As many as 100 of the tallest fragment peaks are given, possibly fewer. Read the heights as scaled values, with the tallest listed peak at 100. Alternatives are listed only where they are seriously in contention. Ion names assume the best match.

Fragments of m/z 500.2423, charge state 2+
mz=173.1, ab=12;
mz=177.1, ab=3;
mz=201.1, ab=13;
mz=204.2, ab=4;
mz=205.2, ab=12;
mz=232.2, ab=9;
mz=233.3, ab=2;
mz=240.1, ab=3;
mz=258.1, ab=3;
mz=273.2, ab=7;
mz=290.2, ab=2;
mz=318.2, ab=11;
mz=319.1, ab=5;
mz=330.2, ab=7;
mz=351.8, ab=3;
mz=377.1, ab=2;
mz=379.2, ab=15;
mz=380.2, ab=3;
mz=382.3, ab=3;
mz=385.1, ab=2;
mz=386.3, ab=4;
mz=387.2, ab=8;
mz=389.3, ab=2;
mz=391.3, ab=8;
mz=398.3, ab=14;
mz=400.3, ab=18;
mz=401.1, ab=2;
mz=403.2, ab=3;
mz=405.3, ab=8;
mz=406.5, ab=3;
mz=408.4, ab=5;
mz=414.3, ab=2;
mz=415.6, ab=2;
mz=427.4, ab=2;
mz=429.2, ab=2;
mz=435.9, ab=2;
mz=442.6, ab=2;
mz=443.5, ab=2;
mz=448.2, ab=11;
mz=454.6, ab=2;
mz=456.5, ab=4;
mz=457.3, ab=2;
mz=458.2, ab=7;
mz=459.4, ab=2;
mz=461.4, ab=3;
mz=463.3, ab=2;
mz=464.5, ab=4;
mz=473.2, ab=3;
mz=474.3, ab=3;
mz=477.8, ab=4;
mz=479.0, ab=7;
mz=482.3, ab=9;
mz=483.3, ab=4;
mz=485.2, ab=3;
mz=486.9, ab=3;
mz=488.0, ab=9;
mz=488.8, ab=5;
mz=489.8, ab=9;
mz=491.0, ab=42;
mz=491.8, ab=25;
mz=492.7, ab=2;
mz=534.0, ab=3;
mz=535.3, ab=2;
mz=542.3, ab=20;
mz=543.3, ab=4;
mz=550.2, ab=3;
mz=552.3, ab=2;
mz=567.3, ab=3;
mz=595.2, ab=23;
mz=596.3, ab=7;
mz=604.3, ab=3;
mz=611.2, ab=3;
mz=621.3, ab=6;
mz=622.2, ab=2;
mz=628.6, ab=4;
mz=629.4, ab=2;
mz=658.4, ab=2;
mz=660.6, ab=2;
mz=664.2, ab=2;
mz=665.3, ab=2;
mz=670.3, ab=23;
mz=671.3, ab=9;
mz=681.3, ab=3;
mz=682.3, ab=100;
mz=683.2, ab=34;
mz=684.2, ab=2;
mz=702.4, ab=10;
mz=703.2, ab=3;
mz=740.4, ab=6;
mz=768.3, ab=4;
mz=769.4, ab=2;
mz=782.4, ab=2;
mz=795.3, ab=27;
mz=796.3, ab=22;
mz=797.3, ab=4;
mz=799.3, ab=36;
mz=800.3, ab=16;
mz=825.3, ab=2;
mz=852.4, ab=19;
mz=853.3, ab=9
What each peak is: 177.1 is a2+, 204.2 is y2+, 205.2 is b2+, 290.2 is a3+, 318.2 is b3+, 319.1 is y3+, 387.2 is b4-H2O+, 398.3 is y7++, 448.2 is y4+, 491.0 is prec-H2O++, 552.3 is b5+, 595.2 is y5+, 596.3 is y5+ 13C, 681.3 is b6+, 682.3 is y6+, 683.2 is y6+ 13C, 795.3 is y7+, 796.3 is b7+, 797.3 is b7+ 13C, 852.4 is y8+
Leading candidate: FGISFEDGK 0.99
Precursor error: -0.9 ppm; Order not fixed by the main ion series: G8-K9

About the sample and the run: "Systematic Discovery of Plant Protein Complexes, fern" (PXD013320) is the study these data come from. The sample analysed here came from Ceratopteris richardii. Experimental condition: run type: fraction series; material: frond extract; extract: native extract, size exclusion chromatography. Protease for the digest: trypsin. The instrument in this experiment was Orbitrap Fusion. Fragments were measured at unit resolution, so match them within 0.5 m/z.